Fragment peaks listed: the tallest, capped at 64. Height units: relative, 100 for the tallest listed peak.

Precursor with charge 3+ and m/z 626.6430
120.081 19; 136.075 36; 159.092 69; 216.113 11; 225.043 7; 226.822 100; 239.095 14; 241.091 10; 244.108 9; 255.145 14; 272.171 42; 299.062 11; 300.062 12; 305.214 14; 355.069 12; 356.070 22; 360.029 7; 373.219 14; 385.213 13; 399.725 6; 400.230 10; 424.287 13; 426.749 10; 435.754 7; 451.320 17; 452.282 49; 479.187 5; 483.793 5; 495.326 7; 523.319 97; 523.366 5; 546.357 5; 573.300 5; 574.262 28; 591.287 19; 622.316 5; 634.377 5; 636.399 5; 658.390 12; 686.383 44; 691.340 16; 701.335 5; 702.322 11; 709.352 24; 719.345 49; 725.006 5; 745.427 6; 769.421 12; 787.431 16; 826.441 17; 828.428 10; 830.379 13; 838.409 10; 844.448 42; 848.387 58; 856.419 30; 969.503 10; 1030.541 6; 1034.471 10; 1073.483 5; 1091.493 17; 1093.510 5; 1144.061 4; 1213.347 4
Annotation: 272.171 is y2+ +PR | 373.219 is y3+ +T | 591.287 is y4+ +W(+31.99) | 719.345 is y5+ +Q | 848.387 is y6+ +E | 1034.471 is y7+ +W | 1091.493 is y8+ +G | 452.282 is b1+ +(+304.21)-F | 523.319 is b2+ +A | 686.383 is b3+ +Y | 787.431 is b4+ +T | 844.448 is b5+ +G | 1030.541 is b6+ +W | 255.145 is y2-NH3+ | 574.262 is y4-NH3+ | 701.335 is y5-H2O+ | 702.322 is y5-NH3+ | 830.379 is y6-H2O+ | 1073.483 is y8-H2O+ | 769.421 is b4-H2O+ | 826.441 is b5-H2O+ | 424.287 is a1+ | 495.326 is a2+ | 658.390 is a3+ | 216.113 is GW-CO internal | 244.108 is GW internal | 120.081 is imm(F) | 136.075 is imm(Y) | 159.092 is imm(W) | 305.214 is intact tag
Call: (+304.21)-FAYTGWEQW(+31.99)TPR
ID confidence: 90%
Close rivals: none found
Mods: a TMTpro tag on the N-terminus and dioxidation on W9; Calculated mass: 1876.9069 Da; Precursor mass error: +0.2 ppm; Bond coverage: 10 of 11; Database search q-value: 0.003; Protein's organism: Bdellovibrio bacteriovorus; Neutral mass: 1876.907 Da; Order not shown by the fragments: P11-R12

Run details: Proteolysis was carried out with trypsin. Instrument | Orbitrap Fusion Lumos.